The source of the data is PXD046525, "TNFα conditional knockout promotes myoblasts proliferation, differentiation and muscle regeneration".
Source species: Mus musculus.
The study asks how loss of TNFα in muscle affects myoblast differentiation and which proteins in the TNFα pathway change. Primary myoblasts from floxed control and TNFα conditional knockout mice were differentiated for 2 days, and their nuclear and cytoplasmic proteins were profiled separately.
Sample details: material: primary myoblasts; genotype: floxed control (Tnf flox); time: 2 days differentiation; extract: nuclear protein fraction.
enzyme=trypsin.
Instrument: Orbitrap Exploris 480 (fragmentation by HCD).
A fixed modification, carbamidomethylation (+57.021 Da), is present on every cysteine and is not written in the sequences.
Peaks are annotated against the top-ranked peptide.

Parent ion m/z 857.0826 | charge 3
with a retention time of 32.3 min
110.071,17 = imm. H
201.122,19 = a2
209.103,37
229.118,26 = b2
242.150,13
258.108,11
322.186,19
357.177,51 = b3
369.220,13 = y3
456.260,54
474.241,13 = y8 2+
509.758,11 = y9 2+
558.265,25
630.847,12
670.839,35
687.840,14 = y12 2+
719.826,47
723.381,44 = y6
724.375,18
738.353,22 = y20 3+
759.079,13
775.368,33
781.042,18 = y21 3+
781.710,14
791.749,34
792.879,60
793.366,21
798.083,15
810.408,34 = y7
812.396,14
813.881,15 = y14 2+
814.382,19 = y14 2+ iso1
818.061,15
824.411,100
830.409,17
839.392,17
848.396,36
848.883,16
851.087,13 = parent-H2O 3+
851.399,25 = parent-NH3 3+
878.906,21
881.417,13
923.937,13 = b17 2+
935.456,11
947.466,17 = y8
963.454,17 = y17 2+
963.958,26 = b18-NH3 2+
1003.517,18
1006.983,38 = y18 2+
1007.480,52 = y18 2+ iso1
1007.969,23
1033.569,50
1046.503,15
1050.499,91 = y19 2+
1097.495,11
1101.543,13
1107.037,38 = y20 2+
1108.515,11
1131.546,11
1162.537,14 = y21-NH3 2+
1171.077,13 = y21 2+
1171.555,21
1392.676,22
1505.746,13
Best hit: VEQLSSGLEHDNLEAHSPEQPPR
Match probability: 99%
Alternatives: none
Monoisotopic mass: 2568.2205 Da
Precursor error: +2.1 ppm
Explained intensity: 42%
Source protein: Pyridoxal-dependent decarboxylase domain-containing protein 1 (Pdxdc1, Q99K01)
Protein's organism: Mus musculus
Observed mass: 2568.226 Da